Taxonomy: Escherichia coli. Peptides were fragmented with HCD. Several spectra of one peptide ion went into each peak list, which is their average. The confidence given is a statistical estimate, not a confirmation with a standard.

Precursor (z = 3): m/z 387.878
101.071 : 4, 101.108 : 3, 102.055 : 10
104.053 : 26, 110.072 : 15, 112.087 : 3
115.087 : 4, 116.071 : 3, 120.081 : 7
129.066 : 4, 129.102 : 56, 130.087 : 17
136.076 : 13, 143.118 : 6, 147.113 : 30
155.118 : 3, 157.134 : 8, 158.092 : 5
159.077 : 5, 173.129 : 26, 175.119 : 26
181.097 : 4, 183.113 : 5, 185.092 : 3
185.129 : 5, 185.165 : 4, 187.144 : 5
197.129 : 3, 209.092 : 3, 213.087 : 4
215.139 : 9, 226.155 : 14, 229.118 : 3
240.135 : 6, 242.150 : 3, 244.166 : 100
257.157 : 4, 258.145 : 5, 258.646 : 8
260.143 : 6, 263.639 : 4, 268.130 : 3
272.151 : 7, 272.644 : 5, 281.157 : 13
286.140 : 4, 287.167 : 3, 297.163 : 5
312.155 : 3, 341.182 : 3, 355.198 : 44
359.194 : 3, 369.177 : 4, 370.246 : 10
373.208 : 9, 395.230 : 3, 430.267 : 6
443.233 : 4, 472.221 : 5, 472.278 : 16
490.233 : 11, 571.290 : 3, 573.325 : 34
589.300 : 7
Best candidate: MKETVTVEPK (very strong)
Modified residues: none | Chemical formula: C50H88N12O17S | Theoretical neutral mass: 1160.6111 Da | Share of listed intensity explained: 62% | From protein: Uridine kinase (udk, P0A8F4) | Taxon: Escherichia coli | Residues whose order the peaks leave open: M1-K2, E3-T4
Explained peaks:
101.071 : 4 unassigned, 101.108 : 3 immonium K, 102.055 : 10 immonium E
104.053 : 26 immonium M, 110.072 : 15 unassigned, 112.087 : 3 unassigned
115.087 : 4 unassigned, 116.071 : 3 unassigned, 120.081 : 7 unassigned
129.066 : 4 unassigned, 129.102 : 56 y1-18, 130.087 : 17 y1-17
136.076 : 13 unassigned, 143.118 : 6 unassigned, 147.113 : 30 y1
155.118 : 3 unassigned, 157.134 : 8 unassigned, 158.092 : 5 unassigned
159.077 : 5 unassigned, 173.129 : 26 unassigned, 175.119 : 26 unassigned
181.097 : 4 unassigned, 183.113 : 5 unassigned, 185.092 : 3 unassigned
185.129 : 5 unassigned, 185.165 : 4 unassigned, 187.144 : 5 unassigned
197.129 : 3 unassigned, 209.092 : 3 unassigned, 213.087 : 4 unassigned
215.139 : 9 unassigned, 226.155 : 14 y2-18, 229.118 : 3 internal-VE
240.135 : 6 internal-KE-18, 242.150 : 3 unassigned, 244.166 : 100 y2
257.157 : 4 unassigned, 258.145 : 5 internal-KE, 258.646 : 8 unassigned
260.143 : 6 b2, 263.639 : 4 unassigned, 268.130 : 3 unassigned
272.151 : 7 unassigned, 272.644 : 5 unassigned, 281.157 : 13 unassigned
286.140 : 4 unassigned, 287.167 : 3 y5(2+), 297.163 : 5 unassigned
312.155 : 3 unassigned, 341.182 : 3 internal-KET-18, 355.198 : 44 y3-18
359.194 : 3 internal-KET, 369.177 : 4 unassigned, 370.246 : 10 unassigned
373.208 : 9 y3, 395.230 : 3 unassigned, 430.267 : 6 unassigned
443.233 : 4 y8-17(2+), 472.221 : 5 b4-18, 472.278 : 16 y4
490.233 : 11 b4, 571.290 : 3 b5-18, 573.325 : 34 y5
589.300 : 7 b5